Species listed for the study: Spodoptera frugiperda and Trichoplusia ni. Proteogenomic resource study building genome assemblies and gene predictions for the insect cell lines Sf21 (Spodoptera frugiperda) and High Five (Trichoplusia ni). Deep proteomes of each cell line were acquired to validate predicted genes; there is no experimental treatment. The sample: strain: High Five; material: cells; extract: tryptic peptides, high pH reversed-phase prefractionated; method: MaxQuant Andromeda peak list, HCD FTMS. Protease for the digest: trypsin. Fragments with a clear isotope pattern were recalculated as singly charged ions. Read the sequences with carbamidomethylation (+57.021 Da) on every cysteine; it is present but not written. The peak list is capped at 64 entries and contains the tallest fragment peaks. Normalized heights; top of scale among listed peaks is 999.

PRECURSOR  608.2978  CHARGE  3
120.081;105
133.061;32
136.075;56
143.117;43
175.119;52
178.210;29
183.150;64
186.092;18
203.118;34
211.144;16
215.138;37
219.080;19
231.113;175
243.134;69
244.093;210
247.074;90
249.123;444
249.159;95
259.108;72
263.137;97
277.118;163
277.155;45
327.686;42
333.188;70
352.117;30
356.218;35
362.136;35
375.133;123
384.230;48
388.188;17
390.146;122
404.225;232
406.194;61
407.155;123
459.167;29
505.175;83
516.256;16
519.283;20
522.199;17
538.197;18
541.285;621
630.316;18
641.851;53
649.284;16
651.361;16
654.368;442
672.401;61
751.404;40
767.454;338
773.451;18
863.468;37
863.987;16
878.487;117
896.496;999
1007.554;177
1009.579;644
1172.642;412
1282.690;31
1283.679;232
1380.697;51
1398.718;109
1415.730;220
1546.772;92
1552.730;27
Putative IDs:
* EFMDQYIEIIHAASR | 0.99
Modifications: none
Chemical formula: C81H123N21O25S
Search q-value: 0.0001
Species: Trichoplusia ni
Measured neutral mass: 1821.872 Da
Order not fixed by the main ion series: E1-F2, D4-Q5, A13-S14
Assignments: y(1) at 175.119 | y(3) at 333.188 | y(4) at 404.225 | y(5) at 541.285 | y(6) at 654.368 | y(6)^2 at 327.686 | y(7) at 767.454 | y(7)^2 at 384.230 | y(8) at 896.496 | y(9) at 1009.579 | y(10) at 1172.642 | y(12) at 1415.730 | y(13) at 1546.772 | b(2) at 277.118 | y(8)-18 at 878.487 | y(11)-18 at 1282.690 | y(11)-17 at 1283.679 | y(11)-18^2 at 641.851 | b(2)-18 at 259.108 | b(3)-18 at 390.146 | b(4)-18 at 505.175 | a(2) at 249.123 | IE-28 internal at 215.138 | MD-28 internal at 219.080 | IE internal at 243.134 | DQ internal at 244.093 | MD internal at 247.074 | YI-28 internal at 249.159 | YI internal at 277.155 | IEI internal at 356.218 | MDQ internal at 375.133 | DQY internal at 407.155 | YIEI internal at 519.283 | FMDQ internal at 522.199 | MDQY internal at 538.197 | F immonium at 120.081 | Y immonium at 136.075